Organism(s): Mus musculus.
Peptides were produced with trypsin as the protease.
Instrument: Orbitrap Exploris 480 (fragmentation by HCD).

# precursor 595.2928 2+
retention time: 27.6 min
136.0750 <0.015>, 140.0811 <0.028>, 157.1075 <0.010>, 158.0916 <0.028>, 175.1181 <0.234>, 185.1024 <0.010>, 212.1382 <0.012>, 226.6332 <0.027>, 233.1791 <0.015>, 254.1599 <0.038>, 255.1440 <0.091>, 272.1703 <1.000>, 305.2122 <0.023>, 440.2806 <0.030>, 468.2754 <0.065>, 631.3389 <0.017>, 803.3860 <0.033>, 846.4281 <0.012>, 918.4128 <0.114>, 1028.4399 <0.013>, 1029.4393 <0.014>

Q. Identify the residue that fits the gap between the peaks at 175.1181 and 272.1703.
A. Peak-to-peak difference 97.0522; matches proline (P), residue mass 97.0528.

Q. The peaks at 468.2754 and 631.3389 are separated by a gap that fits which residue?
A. Observed 163.0635, residue mass 163.0633, matched to tyrosine (Y).

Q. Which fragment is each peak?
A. [(175.1181, "y1+ +R"), (272.1703, "y2+ +P"), (468.2754, "b1+ +(tmtpro)-Y"), (631.3389, "b2+ +Y"), (803.3860, "b4+ +GD"), (918.4128, "b5+ +D"), (157.1075, "y1-H2O+"), (158.0916, "y1-NH3+"), (254.1599, "y2-H2O+"), (255.1440, "y2-NH3+"), (440.2806, "a1+"), (136.0750, "imm Y"), (305.2122, "tag ion")]

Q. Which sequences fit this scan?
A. (tmtpro)-YYGDDPR (confidence 99%)

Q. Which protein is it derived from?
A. Laminin subunit alpha-2 (Lama2, Q60675), residues 1309 to 1315.